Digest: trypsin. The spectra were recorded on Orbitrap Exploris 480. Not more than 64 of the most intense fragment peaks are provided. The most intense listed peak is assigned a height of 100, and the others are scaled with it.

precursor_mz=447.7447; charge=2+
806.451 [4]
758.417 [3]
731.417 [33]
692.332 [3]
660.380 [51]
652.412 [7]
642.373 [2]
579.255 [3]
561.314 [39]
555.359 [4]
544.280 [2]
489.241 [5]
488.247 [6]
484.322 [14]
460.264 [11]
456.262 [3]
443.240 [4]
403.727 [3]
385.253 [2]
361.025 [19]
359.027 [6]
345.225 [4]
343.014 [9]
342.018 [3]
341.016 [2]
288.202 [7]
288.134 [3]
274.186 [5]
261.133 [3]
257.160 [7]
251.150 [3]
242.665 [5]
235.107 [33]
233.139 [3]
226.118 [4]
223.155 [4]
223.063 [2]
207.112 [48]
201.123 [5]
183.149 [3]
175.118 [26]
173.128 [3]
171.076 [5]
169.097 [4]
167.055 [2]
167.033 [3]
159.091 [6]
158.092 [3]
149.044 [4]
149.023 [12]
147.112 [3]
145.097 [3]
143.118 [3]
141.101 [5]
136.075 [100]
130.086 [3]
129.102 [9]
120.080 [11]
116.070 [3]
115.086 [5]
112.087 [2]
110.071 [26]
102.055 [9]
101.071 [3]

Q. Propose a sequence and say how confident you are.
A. YAVTWVR
Confidence: 99%
Close rivals: none

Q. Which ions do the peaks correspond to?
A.
m/z 136.075: immonium Y
m/z 660.380: y5
m/z 207.112: a2
m/z 561.314: y4
m/z 235.107: b2
m/z 731.417: y6
m/z 175.118: y1
m/z 460.264: y3
m/z 257.160: y2-17
m/z 159.091: immonium W
m/z 274.186: y2
m/z 201.123: internal-VT
m/z 443.240: y3-17
m/z 288.134: internal-TW
m/z 158.092: y1-17
m/z 173.128: internal-VT-28
m/z 642.373: y5-18
m/z 544.280: y4-17
m/z 112.087: immonium R-17

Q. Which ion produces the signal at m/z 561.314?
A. Peak m/z 561.314 -> y4: the last 4 residues (TWVR), charge 1+.